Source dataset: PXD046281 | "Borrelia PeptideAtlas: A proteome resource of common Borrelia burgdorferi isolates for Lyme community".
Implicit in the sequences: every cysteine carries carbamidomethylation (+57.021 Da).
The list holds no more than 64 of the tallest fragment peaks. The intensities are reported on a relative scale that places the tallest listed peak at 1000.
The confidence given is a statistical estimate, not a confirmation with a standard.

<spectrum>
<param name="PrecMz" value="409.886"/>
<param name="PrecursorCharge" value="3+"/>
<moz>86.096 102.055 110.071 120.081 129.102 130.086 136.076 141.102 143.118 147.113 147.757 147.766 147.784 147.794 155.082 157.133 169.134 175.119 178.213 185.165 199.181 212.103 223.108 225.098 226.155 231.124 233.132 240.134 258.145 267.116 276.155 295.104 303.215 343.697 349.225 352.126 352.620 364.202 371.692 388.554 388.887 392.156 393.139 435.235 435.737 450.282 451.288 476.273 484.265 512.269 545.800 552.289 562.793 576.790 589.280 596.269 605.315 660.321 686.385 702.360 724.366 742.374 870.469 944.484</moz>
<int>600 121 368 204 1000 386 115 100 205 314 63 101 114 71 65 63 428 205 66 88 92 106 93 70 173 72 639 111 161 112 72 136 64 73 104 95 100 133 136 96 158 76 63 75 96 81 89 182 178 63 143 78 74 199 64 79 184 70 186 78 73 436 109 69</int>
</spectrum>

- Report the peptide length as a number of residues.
  Residue count: 10.

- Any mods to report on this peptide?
  Yes, oxidation on M1.

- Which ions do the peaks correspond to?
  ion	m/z
y1-18	129.102
a2	233.132
immonium L/I	86.096
y6	742.374
y1-17	130.086
immonium H	110.071
y1	147.113
y5	605.315
y4	476.273
y8^2+	484.265
y2-18	258.145
y6^2+	371.692
immonium E	102.055
y7	870.469
y7^2+	435.737
precursor-64^3+	388.554
y6-18	724.366
y2	276.155

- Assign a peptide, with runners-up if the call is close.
  M(+15.99)IPKHESLEK
Estimated probability: 99%

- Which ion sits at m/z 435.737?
  Ion: y7^2+. m/z: 435.737. Corresponds to the last 7 residues (KHESLEK), charge 2+.